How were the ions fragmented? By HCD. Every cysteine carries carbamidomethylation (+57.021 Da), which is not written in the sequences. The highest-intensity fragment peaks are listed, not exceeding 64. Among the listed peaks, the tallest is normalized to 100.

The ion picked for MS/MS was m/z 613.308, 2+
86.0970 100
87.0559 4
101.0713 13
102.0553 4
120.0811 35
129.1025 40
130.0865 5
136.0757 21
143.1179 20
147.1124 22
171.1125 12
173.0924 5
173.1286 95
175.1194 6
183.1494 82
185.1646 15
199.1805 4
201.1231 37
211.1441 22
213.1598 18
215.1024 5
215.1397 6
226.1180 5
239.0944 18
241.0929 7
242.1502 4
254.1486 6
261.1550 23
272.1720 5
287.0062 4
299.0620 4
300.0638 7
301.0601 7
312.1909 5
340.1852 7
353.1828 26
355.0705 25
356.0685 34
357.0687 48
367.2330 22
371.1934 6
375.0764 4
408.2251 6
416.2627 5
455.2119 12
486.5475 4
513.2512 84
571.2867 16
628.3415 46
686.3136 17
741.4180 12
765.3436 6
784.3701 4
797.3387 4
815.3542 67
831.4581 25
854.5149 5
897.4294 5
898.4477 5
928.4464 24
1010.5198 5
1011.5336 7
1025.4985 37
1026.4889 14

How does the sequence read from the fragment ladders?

The precursor at m/z 613.308 with charge 2+ has a neutral mass of 1224.601 Da.

For the y series, read from the C-terminus and start from water plus a proton (19.018):
y1 147.1124: +128.0946 = K
y2 261.1550: +114.0426 = N
y3 408.2251: +147.0701 = F
y4 571.2867: +163.0616 = Y
y5 686.3136: +115.0269 = D
y6 815.3542: +129.0406 = E
y7 928.4464: +113.0922 = L/I
y8 1025.4985: +97.0521 = P
Last y ion to MH+: 200.11 = perhaps L/I + S, or T + V (order unknown)

Together the steps give [gap 200.11]PLEDYFNK, with each open stretch written as its mass. Read L as L or I.

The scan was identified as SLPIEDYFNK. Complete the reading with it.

- SL: calculated 200.116, observed 200.11
Total: 1224.603 Da calculated, 1224.601 Da from the precursor.

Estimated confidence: 99%
Peak annotations:
  86.0970 immonium L/I
  87.0559 immonium N
  102.0553 immonium E
  120.0811 immonium F
  129.1025 y1-H2O
  130.0865 y1-NH3
  136.0757 immonium Y
  147.1124 y1
  173.1286 a2
  183.1494 int LP-CO
  201.1231 b2
  211.1441 int LP
  261.1550 y2
  340.1852 int PIE
  408.2251 y3
  455.2119 int PIED
  513.2512 y8(2+)
  571.2867 y4
  686.3136 y5
  765.3436 int PIEDYF
  797.3387 y6-H2O
  815.3542 y6
  928.4464 y7
  1025.4985 y8